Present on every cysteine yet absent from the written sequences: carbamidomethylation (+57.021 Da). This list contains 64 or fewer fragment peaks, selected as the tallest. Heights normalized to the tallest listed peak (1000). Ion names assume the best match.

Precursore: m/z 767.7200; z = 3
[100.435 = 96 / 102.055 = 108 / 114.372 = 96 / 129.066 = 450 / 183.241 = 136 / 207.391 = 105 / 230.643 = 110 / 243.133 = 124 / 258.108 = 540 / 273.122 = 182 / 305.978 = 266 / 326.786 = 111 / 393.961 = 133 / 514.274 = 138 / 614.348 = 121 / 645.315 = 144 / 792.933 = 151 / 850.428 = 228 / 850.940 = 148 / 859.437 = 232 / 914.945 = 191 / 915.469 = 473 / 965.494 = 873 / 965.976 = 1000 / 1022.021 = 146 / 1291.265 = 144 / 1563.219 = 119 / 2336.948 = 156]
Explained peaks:
965.494,y16++
258.108,b3
129.066,b2
859.437,y7
850.428,y14++
792.933,y13++
1022.021,y17++
645.315,y5
514.274,y4
243.133,int(EL)
614.348,y10++
102.055,imm(E)
Sequences that fit:
  AGELTEDEVERVITIMQNPR picked at isotope +1, 25%
Measured neutral mass: 2300.138 Da (M+1 peak)

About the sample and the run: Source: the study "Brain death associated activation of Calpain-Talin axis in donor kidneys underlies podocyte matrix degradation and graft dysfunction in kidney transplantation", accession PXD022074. Sample source (organism): Homo sapiens. Experimental condition: run type: fraction series; material: kidney cortex biopsy, pooled; fraction: gel slice 21. Peptides were produced with trypsin as the protease. Tandem mass spectra were obtained on Q Exactive HF.